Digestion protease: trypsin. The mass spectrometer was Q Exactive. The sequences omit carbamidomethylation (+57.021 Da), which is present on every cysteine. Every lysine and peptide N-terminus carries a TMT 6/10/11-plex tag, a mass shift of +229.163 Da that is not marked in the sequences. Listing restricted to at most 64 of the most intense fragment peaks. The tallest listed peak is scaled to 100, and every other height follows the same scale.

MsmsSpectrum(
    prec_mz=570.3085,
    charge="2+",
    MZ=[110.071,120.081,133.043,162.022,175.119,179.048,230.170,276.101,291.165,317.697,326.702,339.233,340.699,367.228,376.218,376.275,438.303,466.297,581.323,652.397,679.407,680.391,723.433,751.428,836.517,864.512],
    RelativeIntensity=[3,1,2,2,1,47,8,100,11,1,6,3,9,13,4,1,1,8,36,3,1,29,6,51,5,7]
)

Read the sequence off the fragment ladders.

Precursor record: m/z 570.3085 | charge 2+ | neutral mass 1138.602 Da.

b ladder, starting at 1.007 for a proton, read from the N-terminus:
b1 367.228: +366.221 = H with the terminal +229.16
b2 466.297: +99.069 = V
b3 581.323: +115.026 = D
b4 680.391: +99.068 = V
b5 751.428: +71.037 = A
b6 864.512: +113.084 = L/I
MH+ minus water minus the last b ion: 257.09 = perhaps C(+57.02) + P, or E + Q (order unknown)

That gives HVDVAL<gap 257.09>; these steps do not settle the rest. Mass does not tell L from I, so L stands for either.

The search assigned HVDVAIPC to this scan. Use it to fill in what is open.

257.09 Da is PC(+57.02), whose residues add up to 257.083.
The peptide's calculated mass is 1138.601 Da.

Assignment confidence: 99%
Peak labels: {"110.071": "immonium H", "133.043": "immonium C(cam)", "179.048": "y1", "230.170": "whole tag", "276.101": "y2", "339.233": "a1", "340.699": "b4^2+", "367.228": "b1", "376.218": "b5^2+", "438.303": "a2", "466.297": "b2", "581.323": "b3", "652.397": "a4", "680.391": "b4", "723.433": "a5", "751.428": "b5", "836.517": "a6", "864.512": "b6"}